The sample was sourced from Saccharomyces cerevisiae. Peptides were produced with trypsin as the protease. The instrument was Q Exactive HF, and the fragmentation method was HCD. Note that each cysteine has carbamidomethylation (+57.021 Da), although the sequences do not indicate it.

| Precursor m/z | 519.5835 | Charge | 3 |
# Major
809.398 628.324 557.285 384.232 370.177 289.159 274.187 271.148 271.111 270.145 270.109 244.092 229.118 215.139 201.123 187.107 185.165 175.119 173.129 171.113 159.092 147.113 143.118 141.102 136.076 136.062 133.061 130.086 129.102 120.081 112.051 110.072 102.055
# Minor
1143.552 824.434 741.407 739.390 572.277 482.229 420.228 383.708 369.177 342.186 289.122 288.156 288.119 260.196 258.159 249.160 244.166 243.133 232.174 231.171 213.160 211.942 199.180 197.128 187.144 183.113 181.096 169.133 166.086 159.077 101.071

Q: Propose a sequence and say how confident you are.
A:
1. GLDQSADEIAHCLK | 99%

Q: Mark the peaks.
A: 147.113 -> y1, 260.196 -> y2, 420.228 -> y3, 557.285 -> y4, 628.324 -> y5, 741.407 -> y6, 1143.552 -> y10, 171.113 -> b2, 129.102 -> y1-H2O, 130.086 -> y1-NH3, 143.118 -> a2, 101.071 -> imm(Q), 102.055 -> imm(E), 110.072 -> imm(H)

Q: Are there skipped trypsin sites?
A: None.